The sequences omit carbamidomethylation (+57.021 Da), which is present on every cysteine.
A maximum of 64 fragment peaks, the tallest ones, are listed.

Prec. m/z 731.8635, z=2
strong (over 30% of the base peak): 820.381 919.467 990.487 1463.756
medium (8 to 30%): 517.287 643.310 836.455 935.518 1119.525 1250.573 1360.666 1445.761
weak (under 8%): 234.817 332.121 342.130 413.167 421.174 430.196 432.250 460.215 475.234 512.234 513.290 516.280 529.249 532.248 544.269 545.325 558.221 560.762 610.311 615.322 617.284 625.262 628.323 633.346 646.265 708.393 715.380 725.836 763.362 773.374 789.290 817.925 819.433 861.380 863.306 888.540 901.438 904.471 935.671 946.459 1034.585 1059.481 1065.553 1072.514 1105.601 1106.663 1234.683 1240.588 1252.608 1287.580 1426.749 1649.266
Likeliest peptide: VLMEAVGMDGEAIK
Confidence: probable, 90%
Modifications: none; Formula: C62H107N15O21S2; Theoretical neutral mass: 1461.7207 Da; Mass error: -5.7 ppm; Bonds covered: 7 of 13; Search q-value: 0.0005; Taxon: Periconia digitata; Order not shown by the fragments: V1-L2, M8-D9, G10-K14
Peak assignments: 516.280 = a5 | 517.287 = y5 | 544.269 = b5 | 617.284 = y12-NH3^2 | 763.362 = y7 | 820.381 = y8 | 901.438 = y9-H2O | 990.487 = y10 | 1119.525 = y11 | 1250.573 = y12

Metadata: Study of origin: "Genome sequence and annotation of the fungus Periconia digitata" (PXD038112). Source species: Periconia digitata. Conditions of this sample: strain: Y3 (CNCM I-4278); material: mycelium. The enzyme used for digestion was trypsin. The mass spectrometer used for acquisition was timsTOF Pro.